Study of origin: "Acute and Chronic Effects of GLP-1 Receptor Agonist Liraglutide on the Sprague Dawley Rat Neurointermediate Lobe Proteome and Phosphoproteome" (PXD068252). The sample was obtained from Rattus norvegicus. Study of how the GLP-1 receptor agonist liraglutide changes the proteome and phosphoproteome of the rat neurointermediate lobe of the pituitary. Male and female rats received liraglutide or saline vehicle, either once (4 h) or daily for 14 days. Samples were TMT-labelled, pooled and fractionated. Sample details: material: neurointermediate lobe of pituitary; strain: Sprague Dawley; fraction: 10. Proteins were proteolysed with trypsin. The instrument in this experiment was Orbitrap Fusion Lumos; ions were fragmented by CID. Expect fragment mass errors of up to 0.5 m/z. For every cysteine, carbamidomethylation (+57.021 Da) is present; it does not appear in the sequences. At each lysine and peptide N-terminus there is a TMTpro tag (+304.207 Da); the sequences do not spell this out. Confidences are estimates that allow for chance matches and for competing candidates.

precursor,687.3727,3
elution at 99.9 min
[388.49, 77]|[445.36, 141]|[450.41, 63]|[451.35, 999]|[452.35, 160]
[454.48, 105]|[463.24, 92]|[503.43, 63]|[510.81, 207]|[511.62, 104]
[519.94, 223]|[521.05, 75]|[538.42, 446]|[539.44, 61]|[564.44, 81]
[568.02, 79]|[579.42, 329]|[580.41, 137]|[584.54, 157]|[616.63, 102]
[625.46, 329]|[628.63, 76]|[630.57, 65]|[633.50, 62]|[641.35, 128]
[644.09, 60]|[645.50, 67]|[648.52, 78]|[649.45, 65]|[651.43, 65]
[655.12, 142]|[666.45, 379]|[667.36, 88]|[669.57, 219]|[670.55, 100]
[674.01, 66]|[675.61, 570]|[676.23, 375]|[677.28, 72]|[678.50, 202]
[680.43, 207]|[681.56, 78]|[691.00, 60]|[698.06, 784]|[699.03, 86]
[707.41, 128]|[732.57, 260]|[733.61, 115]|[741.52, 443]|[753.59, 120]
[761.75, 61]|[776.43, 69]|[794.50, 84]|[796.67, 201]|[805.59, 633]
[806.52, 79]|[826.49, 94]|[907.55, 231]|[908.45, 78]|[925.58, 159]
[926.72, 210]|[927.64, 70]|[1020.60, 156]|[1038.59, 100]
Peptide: ECLSLLNDMTQK, secure
Modified residues: only the fixed ones
Intensity explained: 42%
Bonds covered: 8 of 11
Order not fixed by the main ion series: E1-L3, S4-L5
What each peak is:
m/z 451.35: y1
m/z 579.42: y2
m/z 680.43: y3
m/z 707.41: b3
m/z 907.55: b5
m/z 1020.60: b6
m/z 510.81: b6++
m/z 568.02: b7++
m/z 625.46: b8++
m/z 691.00: b9++
m/z 741.52: b10++
m/z 805.59: b11++
m/z 776.43: b4-H2O
m/z 732.57: b10-H2O++
m/z 796.67: b11-H2O++
m/z 794.50: b4 or y4-NH3
m/z 452.35: y1 isotope
m/z 580.41: y2 isotope
m/z 681.56: y3 isotope